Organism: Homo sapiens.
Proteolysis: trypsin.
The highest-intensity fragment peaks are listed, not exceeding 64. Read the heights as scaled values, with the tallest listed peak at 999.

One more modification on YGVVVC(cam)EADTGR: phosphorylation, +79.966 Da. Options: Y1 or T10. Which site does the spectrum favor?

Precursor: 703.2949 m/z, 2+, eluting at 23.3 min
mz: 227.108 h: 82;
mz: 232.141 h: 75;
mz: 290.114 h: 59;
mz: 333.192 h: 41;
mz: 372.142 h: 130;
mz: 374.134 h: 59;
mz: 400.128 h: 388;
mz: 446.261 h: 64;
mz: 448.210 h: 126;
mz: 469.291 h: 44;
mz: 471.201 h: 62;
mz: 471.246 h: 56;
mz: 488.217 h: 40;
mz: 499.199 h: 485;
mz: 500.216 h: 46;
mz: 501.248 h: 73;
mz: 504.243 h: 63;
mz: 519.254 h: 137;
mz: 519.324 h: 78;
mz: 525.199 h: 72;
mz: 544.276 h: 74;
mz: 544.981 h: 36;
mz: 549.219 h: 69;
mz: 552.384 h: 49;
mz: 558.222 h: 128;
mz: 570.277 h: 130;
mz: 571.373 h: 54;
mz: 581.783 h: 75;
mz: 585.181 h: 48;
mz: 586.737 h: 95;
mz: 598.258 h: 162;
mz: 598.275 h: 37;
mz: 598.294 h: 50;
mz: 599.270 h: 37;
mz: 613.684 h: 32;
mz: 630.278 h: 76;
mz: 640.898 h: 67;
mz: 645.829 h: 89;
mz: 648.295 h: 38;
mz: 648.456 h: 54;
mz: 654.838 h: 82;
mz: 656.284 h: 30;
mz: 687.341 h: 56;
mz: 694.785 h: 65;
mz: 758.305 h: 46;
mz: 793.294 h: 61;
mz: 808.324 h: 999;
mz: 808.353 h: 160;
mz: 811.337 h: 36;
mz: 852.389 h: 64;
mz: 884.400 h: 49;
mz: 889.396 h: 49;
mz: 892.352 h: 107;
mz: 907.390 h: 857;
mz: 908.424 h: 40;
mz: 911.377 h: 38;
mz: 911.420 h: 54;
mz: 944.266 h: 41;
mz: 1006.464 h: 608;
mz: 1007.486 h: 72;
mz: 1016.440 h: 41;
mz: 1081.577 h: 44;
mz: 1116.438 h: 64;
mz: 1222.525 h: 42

Y1 carries the modification: Y(ph)GVVVC(cam)EADTGR. The evidence from y(7)+ at 808.324, y(8)+ at 907.390 and y(9)+ at 1006.464 fits Y1 and not T10.

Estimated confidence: very strong
Labelled peaks: y(2)+ +GR at 232.141, y(3)+ +T at 333.192, y(4)+ +D at 448.210, y(5)+ +A at 519.254, y(6)+ +E at 648.295, y(7)+ +C(cam) at 808.324, y(8)+ +V at 907.390, y(9)+ +V at 1006.464, y(11)++ +GV at 581.783, b(3)+ +Y(ph)GV at 400.128, b(4)+ +V at 499.199, b(5)+ +V at 598.258, b(6)+ +C(cam) at 758.305, y(5)-H2O+ at 501.248, y(6)-H2O+ at 630.278, y(8)-H2O+ at 889.396, a(4)+ at 471.201, precursor-NH3++ at 694.785, int(VVC(cam)E) at 488.217